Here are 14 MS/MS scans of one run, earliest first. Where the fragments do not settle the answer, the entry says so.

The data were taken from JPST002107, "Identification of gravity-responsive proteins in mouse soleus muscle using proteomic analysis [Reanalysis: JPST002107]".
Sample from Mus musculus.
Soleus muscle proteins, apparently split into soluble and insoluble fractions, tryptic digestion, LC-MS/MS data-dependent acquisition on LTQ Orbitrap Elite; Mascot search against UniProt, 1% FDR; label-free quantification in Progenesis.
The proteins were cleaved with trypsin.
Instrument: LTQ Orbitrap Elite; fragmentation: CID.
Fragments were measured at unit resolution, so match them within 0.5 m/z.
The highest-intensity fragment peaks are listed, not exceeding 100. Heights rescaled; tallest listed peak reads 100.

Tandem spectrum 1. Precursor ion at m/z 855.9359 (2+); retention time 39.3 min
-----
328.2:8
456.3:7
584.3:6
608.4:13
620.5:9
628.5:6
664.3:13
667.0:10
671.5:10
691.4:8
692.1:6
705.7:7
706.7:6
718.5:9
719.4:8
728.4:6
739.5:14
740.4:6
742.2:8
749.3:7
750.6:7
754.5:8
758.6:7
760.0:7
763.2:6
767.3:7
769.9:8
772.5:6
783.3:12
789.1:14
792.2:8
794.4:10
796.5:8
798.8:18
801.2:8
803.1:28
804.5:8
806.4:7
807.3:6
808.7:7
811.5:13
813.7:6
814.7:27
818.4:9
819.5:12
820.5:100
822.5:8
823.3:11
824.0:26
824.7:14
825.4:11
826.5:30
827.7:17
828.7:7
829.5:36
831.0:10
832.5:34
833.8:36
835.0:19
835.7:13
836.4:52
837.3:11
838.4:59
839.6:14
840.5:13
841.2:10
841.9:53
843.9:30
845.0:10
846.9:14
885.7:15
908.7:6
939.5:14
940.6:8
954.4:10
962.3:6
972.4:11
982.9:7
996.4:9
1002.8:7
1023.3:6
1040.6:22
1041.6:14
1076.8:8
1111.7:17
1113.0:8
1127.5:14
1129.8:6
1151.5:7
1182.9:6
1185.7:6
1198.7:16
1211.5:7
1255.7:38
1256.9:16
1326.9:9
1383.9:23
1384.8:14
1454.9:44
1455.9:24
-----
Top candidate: [Carbamidomethyl]-AKAGAGSATLSMAYAGAR
Confidence in the match: low, 40%
Not ruled out: AK[Carbamidomethyl]AGAGSATLSMAYAGAR, very low, 30%; none of these, very low, 30%
Same sequence; the site is what is uncertain.
Measured neutral mass: 1709.857 Da
Annotated peaks under the best match: 328.2 (b3), 456.3 (b5), 608.4 (y6), 628.5 (y13²⁺), 671.5 (b8), 739.5 (y7), 740.4 (y7 13C), 754.5 (b9-H2O), 772.5 (b9), 792.2 (y17²⁺), 826.5 (y8), 846.9 (parent-H2O²⁺), 885.7 (b10), 939.5 (y9), 940.6 (y9 13C), 1040.6 (y10), 1041.6 (y10 13C), 1111.7 (y11), 1198.7 (y12), 1255.7 (y13), 1326.9 (y14), 1383.9 (y15), 1384.8 (y15 13C), 1454.9 (y16), 1455.9 (y16 13C)

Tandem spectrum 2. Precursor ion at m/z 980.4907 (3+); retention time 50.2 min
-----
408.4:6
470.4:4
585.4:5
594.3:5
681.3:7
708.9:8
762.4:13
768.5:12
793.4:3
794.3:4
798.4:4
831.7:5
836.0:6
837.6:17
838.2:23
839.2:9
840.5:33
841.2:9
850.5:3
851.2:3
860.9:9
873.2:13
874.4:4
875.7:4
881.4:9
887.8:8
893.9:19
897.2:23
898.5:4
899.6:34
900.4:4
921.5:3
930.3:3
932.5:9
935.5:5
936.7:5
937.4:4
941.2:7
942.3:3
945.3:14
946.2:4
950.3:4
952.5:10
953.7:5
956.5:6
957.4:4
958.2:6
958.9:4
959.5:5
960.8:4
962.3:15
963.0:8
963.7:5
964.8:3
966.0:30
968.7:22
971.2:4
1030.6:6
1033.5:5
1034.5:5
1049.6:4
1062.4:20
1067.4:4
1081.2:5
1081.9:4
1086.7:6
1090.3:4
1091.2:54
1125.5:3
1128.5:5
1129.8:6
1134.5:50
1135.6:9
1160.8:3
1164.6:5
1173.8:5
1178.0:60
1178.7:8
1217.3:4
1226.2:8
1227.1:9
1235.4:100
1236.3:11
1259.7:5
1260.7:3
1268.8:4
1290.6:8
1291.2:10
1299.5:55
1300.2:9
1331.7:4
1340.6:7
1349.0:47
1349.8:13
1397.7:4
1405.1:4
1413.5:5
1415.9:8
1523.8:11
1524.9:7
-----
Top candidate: IEVQDSSGGTTALRPSASTQ[Deamidated]ALSSSVSSSK
Confidence in the match: low, 60%
Not ruled out: none of these, low, 40%
Measured neutral mass: 2938.450 Da
Annotated peaks: 408.4 (y4), 470.4 (b4), 585.4 (b5), 594.3 (y6), 681.3 (y7), 768.5 (y8), 798.4 (b8-H2O), 836.0 (b17²⁺), 841.2 (y17²⁺), 873.2 (b9), 874.4 (b9 13C), 881.4 (y9), 952.5 (y10), 953.7 (y10 13C), 1062.4 (y22²⁺), 1086.7 (b22²⁺), 1091.2 (y23²⁺), 1128.5 (b12-H2O), 1134.5 (y24²⁺), 1173.8 (b24²⁺), 1178.0 (y25²⁺), 1217.3 (b25²⁺), 1235.4 (y26²⁺), 1259.7 (b13), 1260.7 (b13 13C), 1299.5 (y27²⁺), 1349.0 (y28²⁺)

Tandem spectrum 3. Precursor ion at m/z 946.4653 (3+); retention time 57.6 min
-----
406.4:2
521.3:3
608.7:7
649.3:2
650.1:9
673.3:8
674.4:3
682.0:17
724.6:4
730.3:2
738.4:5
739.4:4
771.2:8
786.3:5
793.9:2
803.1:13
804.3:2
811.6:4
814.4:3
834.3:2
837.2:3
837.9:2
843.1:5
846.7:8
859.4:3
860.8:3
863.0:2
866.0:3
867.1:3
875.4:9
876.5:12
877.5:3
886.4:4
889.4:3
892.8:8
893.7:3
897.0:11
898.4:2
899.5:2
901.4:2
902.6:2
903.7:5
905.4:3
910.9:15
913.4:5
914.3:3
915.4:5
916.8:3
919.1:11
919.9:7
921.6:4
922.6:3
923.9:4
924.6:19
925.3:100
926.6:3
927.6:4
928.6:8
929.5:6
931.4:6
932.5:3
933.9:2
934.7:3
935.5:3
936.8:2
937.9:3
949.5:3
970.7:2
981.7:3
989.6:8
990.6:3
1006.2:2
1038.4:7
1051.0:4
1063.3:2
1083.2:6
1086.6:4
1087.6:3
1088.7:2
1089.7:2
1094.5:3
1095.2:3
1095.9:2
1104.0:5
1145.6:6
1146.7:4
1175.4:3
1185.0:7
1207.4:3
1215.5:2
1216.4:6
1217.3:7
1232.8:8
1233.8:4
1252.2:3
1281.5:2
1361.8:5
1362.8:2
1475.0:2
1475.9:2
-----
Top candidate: TREGNDLYHEM[Oxidation]IESGVINLKDATSK at M+1
Confidence in the match: low, 50%
Not ruled out: TREGNDLYHEM[Oxidation]IESGVIN[Deamidated]LKDATSK, very low, 20%; none of these, very low, 30%
The 1 Da shift has two readings: isotope or deamidation.
Measured neutral mass: 2836.374 Da (M+1 peak)
Annotated peaks under the best match: 521.3 (y5), 649.3 (y6), 673.3 (b6), 674.4 (b6 13C), 786.3 (b7), 803.1 (b13²⁺ or y15-NH3²⁺), 876.5 (y8), 877.5 (y8 13C), 924.6 (b16²⁺), 931.4 (b8-H2O), 949.5 (b8), 989.6 (y9), 990.6 (y9 13C), 1086.6 (b9), 1087.6 (b9 13C), 1094.5 (b19²⁺), 1145.6 (y11), 1146.7 (y11 13C), 1215.5 (b10), 1232.8 (y12), 1233.8 (y12 13C), 1361.8 (y13), 1362.8 (y13 13C)

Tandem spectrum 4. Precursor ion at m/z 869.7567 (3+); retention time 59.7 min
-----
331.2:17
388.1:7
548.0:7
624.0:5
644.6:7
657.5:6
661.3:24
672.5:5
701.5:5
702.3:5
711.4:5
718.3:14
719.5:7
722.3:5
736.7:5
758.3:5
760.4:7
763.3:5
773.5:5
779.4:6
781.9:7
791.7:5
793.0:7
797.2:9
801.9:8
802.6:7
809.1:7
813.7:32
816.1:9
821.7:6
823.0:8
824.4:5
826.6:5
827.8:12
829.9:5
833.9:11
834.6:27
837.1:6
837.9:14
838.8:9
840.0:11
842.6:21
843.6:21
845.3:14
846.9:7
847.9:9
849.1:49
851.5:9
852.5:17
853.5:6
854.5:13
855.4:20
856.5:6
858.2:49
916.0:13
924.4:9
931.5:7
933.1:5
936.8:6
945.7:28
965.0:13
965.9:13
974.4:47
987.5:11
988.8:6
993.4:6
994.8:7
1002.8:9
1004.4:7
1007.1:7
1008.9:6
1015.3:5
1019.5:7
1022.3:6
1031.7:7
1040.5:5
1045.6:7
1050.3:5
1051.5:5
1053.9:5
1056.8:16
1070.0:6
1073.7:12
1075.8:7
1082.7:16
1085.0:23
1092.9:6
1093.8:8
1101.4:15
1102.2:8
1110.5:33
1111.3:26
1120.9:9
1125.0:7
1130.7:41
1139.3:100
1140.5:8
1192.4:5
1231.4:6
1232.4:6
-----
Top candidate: no confident match
Measured neutral mass: 2606.248 Da

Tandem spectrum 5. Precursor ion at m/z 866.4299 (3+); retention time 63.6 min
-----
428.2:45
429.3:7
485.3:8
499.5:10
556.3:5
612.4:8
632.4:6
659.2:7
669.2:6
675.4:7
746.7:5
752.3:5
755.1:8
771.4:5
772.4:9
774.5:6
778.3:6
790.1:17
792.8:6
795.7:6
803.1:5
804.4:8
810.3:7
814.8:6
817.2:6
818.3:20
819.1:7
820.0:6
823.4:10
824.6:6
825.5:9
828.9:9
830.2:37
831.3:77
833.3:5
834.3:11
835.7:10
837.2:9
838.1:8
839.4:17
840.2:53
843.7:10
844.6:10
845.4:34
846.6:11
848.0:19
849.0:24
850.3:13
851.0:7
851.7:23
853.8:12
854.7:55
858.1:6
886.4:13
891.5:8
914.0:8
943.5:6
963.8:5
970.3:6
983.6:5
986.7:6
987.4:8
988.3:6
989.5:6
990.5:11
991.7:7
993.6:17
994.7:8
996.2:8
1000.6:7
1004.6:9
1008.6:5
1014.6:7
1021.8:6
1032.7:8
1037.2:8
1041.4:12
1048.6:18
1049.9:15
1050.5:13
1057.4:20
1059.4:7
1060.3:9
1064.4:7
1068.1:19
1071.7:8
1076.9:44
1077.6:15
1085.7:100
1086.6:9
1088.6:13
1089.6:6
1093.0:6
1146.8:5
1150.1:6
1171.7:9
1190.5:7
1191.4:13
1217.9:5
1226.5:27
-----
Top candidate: [Carbamidomethyl]-YDNSLKIVSNASC[Carbamidomethyl]TTNC[Carbamidomethyl]LAPLAK
Confidence in the match: low, 50%
Not ruled out: YDNSLK[Carbamidomethyl]IVSNASC[Carbamidomethyl]TTNC[Carbamidomethyl]LAPLAK, very low, 20%; YD[Carbamidomethyl]NSLKIVSNASC[Carbamidomethyl]TTNC[Carbamidomethyl]LAPLAK, very low, 5%; none of these, very low, 25%
Same sequence; the site is what is uncertain.
Measured neutral mass: 2596.268 Da
Annotated peaks under the best match: 428.2 (y4), 429.3 (y4 13C), 612.4 (y6), 675.4 (b12²⁺), 772.4 (y7), 778.3 (b6), 804.4 (y15²⁺), 853.8 (y16²⁺), 886.4 (y8), 891.5 (b7), 987.4 (y9), 988.3 (y9 13C), 990.5 (b8), 991.7 (b8 13C), 993.6 (b17²⁺), 1049.9 (b18²⁺), 1076.9 (b19-H2O²⁺ or b19-NH3²⁺), 1077.6 (b9), 1085.7 (b19²⁺), 1088.6 (y10), 1089.6 (y10 13C), 1190.5 (b21²⁺)

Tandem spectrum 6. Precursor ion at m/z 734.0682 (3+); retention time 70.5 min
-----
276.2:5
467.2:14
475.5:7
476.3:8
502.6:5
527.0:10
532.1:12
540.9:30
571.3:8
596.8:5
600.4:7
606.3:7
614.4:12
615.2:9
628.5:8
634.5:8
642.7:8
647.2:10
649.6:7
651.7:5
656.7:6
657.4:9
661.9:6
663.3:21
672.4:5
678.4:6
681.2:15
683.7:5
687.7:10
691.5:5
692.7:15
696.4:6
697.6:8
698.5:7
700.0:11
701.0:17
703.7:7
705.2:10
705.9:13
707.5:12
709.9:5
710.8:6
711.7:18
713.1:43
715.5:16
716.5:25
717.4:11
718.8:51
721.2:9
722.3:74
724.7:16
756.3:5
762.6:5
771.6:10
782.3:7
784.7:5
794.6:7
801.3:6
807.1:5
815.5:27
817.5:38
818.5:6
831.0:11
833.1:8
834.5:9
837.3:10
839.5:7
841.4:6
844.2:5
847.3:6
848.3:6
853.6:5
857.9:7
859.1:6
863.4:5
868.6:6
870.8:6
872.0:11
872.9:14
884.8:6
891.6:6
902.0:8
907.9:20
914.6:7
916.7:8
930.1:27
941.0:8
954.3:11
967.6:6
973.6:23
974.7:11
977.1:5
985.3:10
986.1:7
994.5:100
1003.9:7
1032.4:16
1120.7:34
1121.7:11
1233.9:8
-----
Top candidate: HGVYNPNK[Carbamidomethyl]IFGVTTLDIVR
Confidence in the match: moderate, 75%
Not ruled out: none of these, very low, 25%
Measured neutral mass: 2199.183 Da
Annotated peaks: 276.2 (b3-H2O), 540.9 (b9²⁺), 571.3 (b5), 614.4 (b10²⁺), 692.7 (b12²⁺), 709.9 (y12²⁺), 716.5 (y6), 717.4 (y6 13C), 782.3 (b7), 815.5 (y14²⁺), 817.5 (y7), 818.5 (y7 13C), 872.9 (y15²⁺), 907.9 (b16²⁺), 916.7 (y8), 954.3 (y16²⁺), 967.6 (b8), 973.6 (y9), 974.7 (y9 13C), 1032.4 (y18²⁺), 1120.7 (y10), 1121.7 (y10 13C), 1233.9 (y11)

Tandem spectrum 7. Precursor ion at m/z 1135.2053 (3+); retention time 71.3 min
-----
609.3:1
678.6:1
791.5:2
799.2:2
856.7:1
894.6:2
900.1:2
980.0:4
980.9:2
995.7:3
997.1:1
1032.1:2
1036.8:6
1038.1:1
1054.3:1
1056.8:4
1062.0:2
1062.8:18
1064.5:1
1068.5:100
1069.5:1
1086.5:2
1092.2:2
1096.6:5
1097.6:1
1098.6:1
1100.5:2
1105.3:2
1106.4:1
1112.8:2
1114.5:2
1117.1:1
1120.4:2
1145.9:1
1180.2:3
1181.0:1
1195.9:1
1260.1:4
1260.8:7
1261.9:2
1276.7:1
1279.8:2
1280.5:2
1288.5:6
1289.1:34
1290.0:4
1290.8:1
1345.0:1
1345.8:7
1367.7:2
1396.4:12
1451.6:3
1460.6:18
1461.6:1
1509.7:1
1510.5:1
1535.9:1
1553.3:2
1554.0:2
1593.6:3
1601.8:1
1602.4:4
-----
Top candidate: SLPSVETLGC[Carbamidomethyl]TSVIC[Carbamidomethyl]SDKTGTLTTNQMSVC[Carbamidomethyl]R at M+1
Confidence in the match: high, 90%
Theoretical neutral mass: 3401.5935 Da
Bonds covered: 10 of 30
Measured neutral mass: 3402.594 Da (M+1 peak)
Annotated peaks: 799.2 (y14²⁺), 980.0 (y17²⁺), 995.7 (y8), 1036.8 (y18²⁺), 1068.5 (y29³⁺), 1096.6 (y9), 1097.6 (y9 13C), 1180.2 (y21²⁺), 1260.1 (y22²⁺), 1279.8 (y23-H2O²⁺), 1367.7 (y12), 1460.6 (y26²⁺)

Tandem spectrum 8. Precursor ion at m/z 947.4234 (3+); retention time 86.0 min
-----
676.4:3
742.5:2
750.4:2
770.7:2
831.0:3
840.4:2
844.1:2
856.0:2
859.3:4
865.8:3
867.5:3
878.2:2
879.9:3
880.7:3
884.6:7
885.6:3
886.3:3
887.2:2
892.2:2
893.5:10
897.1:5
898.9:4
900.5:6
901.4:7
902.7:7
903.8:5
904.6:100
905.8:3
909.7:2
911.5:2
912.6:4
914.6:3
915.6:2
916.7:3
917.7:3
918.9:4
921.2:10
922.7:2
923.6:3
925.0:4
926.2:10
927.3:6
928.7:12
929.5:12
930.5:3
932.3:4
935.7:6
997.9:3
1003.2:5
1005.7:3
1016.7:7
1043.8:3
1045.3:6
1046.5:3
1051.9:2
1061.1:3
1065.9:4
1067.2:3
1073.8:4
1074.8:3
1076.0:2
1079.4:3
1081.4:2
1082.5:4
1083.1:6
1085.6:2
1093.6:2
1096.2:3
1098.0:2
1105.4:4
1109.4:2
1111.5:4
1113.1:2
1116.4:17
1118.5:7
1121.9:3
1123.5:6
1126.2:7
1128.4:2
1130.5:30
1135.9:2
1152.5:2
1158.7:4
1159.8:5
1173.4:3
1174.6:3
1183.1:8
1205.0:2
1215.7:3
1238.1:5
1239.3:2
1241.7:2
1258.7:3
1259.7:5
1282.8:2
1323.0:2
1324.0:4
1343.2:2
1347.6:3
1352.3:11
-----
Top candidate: HGESLWN[Deamidated]QENRFC[Carbamidomethyl]GWFDAELSEK
Confidence in the match: very low, 25%
Not ruled out: HGESLWNQ[Deamidated]ENRFC[Carbamidomethyl]GWFDAELSEK, very low, 20%; HGESLWNQENRFC[Carbamidomethyl]GWFDAELSEK at M+1, very low, 15%; HGESLWNQEN[Deamidated]RFC[Carbamidomethyl]GWFDAELSEK, very low, 15%; none of these, very low, 25%
Protein: Phosphoglycerate mutase 2 (Pgam2, O70250)
Measured neutral mass: 2839.248 Da
Annotated peaks under the best match: 676.4 (y6), 1082.5 (b9), 1183.1 (b19²⁺), 1352.3 (y22²⁺)

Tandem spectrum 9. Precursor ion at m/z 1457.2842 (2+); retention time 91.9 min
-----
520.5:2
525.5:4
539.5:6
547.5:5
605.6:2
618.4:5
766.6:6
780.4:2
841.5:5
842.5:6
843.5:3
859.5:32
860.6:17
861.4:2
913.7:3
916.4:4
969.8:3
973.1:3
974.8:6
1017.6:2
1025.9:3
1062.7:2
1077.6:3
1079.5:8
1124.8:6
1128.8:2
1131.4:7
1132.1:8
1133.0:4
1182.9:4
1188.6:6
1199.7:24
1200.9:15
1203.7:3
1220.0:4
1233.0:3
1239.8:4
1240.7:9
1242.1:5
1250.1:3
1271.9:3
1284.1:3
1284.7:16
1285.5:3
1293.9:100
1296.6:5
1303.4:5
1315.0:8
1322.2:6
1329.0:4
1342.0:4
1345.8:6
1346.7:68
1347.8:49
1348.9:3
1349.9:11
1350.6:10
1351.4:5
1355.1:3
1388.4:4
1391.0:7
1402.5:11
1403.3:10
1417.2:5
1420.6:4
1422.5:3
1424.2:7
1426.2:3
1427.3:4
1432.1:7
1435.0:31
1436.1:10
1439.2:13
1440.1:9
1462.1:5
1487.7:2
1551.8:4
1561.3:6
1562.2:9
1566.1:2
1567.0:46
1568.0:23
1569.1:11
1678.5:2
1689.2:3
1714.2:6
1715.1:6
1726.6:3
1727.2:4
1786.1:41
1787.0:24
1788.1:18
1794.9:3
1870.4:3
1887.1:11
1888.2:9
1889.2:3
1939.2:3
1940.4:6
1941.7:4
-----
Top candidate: TIIPLISQ[Deamidated]C[Carbamidomethyl]TPKVDFPQDQLATLTGR
Confidence in the match: low, 60%
Not ruled out: TIIPLISQC[Carbamidomethyl]TPKVDFPQDQLATLTGR at M+1, very low, 30%
The 1 Da shift has two readings: isotope or deamidation.
Protein: Malate dehydrogenase, mitochondrial (Mdh2, P08249)
Measured neutral mass: 2912.554 Da
Annotated peaks under the best match: 520.5 (b5-H2O), 547.5 (y5), 618.4 (y6), 841.5 (y8-H2O), 842.5 (y8-NH3), 843.5 (y8-NH3 13C), 859.5 (y8), 860.6 (y8 13C), 1128.8 (b10), 1132.1 (y20²⁺), 1188.6 (y21²⁺), 1199.7 (y11), 1200.9 (y11 13C), 1284.7 (y23-H2O²⁺), 1293.9 (y23²⁺), 1346.7 (y12), 1347.8 (y12 13C), 1350.6 (y24²⁺), 1786.1 (y16), 1787.0 (y16 13C), 1794.9 (b16-NH3), 1887.1 (y17), 1888.2 (y17 13C)

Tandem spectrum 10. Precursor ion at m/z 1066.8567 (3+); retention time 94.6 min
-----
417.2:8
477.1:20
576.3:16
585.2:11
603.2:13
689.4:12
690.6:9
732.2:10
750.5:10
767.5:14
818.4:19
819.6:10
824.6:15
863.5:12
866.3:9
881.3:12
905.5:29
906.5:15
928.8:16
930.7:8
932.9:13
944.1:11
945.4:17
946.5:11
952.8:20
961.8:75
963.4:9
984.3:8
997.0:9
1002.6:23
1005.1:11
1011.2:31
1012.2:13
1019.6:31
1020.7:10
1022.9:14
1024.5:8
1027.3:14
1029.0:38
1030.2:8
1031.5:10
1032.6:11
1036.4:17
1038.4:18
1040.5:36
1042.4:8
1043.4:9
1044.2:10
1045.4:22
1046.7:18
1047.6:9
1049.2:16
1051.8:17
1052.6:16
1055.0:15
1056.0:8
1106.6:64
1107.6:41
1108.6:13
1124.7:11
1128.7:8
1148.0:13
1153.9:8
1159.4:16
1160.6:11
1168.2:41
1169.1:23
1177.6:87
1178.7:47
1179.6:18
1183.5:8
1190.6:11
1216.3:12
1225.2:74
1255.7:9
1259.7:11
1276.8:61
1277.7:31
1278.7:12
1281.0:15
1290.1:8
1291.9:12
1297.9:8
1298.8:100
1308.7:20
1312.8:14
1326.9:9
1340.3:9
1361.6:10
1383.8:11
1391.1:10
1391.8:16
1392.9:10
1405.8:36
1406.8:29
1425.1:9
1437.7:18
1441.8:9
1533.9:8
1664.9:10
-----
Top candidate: DAETWFLSKTEELNKEVASNSELVQSSR at M+1
Confidence in the match: low, 45%
Not ruled out: DAETWFLSKTEELN[Deamidated]KEVASNSELVQSSR, very low, 25%; DAETWFLSKTEELNKEVASN[Deamidated]SELVQSSR, very low, 10%; none of these, very low, 20%
Protein: Keratin, type I cytoskeletal 16 (KRT16, P08779)
Measured neutral mass: 3197.548 Da (M+1 peak)
Annotated peaks under the best match: 417.2 (b4), 576.3 (y5), 689.4 (y6), 750.5 (b6 or y20³⁺), 767.5 (y14²⁺), 818.4 (y7), 819.6 (y7 13C), 863.5 (b7), 881.3 (y16²⁺), 905.5 (y8), 906.5 (y8 13C), 961.8 (b16²⁺ or y25³⁺), 1011.2 (b17²⁺), 1019.6 (y9), 1020.7 (y9 13C), 1046.7 (b18²⁺), 1106.6 (y10), 1107.6 (y10 13C), 1124.7 (y20²⁺), 1168.2 (y21²⁺), 1177.6 (y11), 1178.7 (y11 13C), 1190.6 (b21²⁺), 1276.8 (y12), 1277.7 (y12 13C), 1290.1 (y23-NH3²⁺), 1308.7 (b11), 1405.8 (y13), 1406.8 (y13 13C), 1437.7 (b12), 1441.8 (y25²⁺), 1533.9 (y14), 1664.9 (b14)

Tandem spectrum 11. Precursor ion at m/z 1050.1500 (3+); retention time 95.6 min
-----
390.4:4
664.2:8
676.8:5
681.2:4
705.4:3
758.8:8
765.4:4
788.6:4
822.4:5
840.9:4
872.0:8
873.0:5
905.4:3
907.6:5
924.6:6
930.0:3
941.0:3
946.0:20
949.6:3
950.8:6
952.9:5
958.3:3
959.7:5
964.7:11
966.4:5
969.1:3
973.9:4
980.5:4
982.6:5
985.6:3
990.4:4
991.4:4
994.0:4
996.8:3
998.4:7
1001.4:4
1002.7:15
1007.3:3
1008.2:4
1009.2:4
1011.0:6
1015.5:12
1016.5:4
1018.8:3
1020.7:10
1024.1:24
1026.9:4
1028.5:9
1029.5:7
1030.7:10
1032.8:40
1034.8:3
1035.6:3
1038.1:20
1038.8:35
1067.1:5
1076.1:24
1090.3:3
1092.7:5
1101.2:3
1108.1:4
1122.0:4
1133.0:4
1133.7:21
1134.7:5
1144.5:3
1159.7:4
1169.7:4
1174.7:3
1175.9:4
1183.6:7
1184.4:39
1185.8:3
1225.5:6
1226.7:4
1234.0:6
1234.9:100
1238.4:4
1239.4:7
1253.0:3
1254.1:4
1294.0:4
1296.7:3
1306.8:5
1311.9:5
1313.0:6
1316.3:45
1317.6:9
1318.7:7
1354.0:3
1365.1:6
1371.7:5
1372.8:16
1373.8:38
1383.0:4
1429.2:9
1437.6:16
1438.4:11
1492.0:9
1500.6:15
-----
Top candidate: C[Carbamidomethyl]NENYTTDFIFN[Deamidated]LYSEEGKGIFDSRK
Confidence in the match: moderate, 75%
Not ruled out: none of these, very low, 25%
Measured neutral mass: 3147.428 Da
Annotated peaks: 390.4 (y3), 681.2 (b5), 765.4 (y6), 822.4 (y7), 872.0 (y22-H2O³⁺ or y15²⁺), 946.0 (y16²⁺), 998.4 (b8), 1002.7 (y17²⁺), 1076.1 (y18²⁺), 1133.7 (y19²⁺), 1184.4 (y20²⁺), 1234.9 (y21²⁺), 1316.3 (y22²⁺), 1437.6 (y24²⁺)

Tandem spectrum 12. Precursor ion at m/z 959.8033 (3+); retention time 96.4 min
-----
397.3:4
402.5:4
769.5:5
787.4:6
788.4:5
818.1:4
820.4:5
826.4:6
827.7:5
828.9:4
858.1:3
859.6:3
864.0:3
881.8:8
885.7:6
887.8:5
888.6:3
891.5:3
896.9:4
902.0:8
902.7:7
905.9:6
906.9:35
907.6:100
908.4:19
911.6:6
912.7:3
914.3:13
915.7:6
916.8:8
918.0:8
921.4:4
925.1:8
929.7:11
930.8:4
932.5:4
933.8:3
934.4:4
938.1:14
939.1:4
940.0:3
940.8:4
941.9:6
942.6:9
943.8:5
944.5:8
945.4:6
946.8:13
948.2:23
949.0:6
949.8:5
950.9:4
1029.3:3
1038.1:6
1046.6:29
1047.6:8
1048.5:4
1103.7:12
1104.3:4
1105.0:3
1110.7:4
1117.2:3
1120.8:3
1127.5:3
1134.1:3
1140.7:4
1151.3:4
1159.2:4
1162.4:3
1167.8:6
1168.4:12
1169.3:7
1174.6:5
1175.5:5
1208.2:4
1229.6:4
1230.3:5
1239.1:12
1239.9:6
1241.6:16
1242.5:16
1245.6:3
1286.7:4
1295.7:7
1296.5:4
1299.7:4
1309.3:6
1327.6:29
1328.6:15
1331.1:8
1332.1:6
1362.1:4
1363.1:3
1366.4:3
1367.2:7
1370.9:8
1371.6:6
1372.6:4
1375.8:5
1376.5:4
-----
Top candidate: HSGDFGADAQGAM[Carbamidomethyl]SKALELFRNDIAAK
Confidence in the match: very low, 25%
Not ruled out: HSGDFGADAQGAMSK[Carbamidomethyl]ALELFRNDIAAK, very low, 20%; HSGDFGAD[Carbamidomethyl]AQGAMSKALELFRNDIAAK, very low, 15%; HSGDFGADAQGAMSKALE[Carbamidomethyl]LFRNDIAAK, very low, 5%; none of these, very low, 35%
Same sequence; the site is what is uncertain.
Measured neutral mass: 2876.388 Da
Annotated peaks under the best match: 906.9 (b18-H2O²⁺), 914.3 (y26³⁺), 934.4 (y8), 946.8 (y17²⁺), 1103.7 (y20²⁺), 1241.6 (y23²⁺), 1327.6 (y25²⁺), 1331.1 (b25²⁺), 1370.9 (y26²⁺)

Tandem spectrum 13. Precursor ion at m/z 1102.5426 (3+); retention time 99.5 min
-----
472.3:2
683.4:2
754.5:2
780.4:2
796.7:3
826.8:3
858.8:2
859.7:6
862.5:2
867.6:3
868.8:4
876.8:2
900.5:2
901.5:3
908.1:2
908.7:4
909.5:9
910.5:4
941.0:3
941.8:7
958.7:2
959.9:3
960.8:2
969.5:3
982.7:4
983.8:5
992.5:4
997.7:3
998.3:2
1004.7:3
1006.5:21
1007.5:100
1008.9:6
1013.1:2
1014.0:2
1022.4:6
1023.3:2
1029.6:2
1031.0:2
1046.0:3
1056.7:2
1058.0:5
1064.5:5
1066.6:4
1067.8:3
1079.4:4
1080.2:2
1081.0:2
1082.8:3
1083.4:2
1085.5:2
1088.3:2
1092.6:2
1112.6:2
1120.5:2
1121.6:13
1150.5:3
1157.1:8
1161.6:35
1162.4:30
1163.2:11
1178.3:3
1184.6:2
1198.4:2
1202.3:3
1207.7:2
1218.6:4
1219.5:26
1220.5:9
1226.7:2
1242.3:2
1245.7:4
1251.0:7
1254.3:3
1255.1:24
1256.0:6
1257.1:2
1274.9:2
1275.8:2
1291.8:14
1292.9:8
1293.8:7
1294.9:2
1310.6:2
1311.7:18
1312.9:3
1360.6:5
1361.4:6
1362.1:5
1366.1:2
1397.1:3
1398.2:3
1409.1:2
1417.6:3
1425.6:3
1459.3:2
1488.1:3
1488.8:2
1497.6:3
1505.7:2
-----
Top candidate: LFSYMYSTAPTPQ[Deamidated]PGTGGTPLAGFGYGLPISR
Confidence in the match: moderate, 80%
Not ruled out: none of these, very low, 20%
Measured neutral mass: 3304.606 Da
Annotated peaks: 909.5 (y19²⁺), 1064.5 (b9), 1066.6 (y10), 1067.8 (y10 13C), 1121.6 (y23²⁺), 1157.1 (y24²⁺), 1161.6 (b10), 1207.7 (y25²⁺)

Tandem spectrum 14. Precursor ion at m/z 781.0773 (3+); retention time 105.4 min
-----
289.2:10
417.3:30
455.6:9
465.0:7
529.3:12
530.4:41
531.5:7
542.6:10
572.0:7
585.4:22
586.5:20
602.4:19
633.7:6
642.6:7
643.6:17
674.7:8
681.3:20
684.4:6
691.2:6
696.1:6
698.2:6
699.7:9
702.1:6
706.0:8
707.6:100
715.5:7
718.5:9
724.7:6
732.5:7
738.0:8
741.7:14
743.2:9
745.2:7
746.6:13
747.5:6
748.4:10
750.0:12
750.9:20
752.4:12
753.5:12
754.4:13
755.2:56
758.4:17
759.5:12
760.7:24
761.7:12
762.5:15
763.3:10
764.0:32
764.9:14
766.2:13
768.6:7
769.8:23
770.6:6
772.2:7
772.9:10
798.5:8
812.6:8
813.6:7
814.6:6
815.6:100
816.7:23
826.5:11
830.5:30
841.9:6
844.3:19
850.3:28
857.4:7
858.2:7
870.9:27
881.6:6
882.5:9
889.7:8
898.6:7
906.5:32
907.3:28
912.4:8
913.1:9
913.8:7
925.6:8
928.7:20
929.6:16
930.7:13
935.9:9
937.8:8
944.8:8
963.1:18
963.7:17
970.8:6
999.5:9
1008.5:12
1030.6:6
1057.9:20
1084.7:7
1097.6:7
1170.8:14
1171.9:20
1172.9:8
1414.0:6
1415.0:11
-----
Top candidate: [Carbamidomethyl]-VGIGAFPTEQINEIGDLLQNR
Confidence in the match: low, 60%
Not ruled out: none of these, low, 40%
Measured neutral mass: 2340.210 Da
Annotated peaks: 289.2 (y2), 417.3 (y3), 465.0 (y8²⁺), 529.3 (b10²⁺ or y9²⁺), 530.4 (y4), 531.5 (y4 13C), 602.4 (b6), 643.6 (y5), 755.2 (b14-H2O²⁺), 758.4 (y6), 764.0 (b14²⁺), 798.5 (y7-NH3), 815.6 (y7), 816.7 (y7 13C), 850.3 (b16²⁺), 870.9 (y15²⁺), 906.5 (b17²⁺), 928.7 (y8), 963.1 (b18²⁺), 970.8 (y17-H2O²⁺), 1057.9 (y9 or b10), 1170.8 (b11)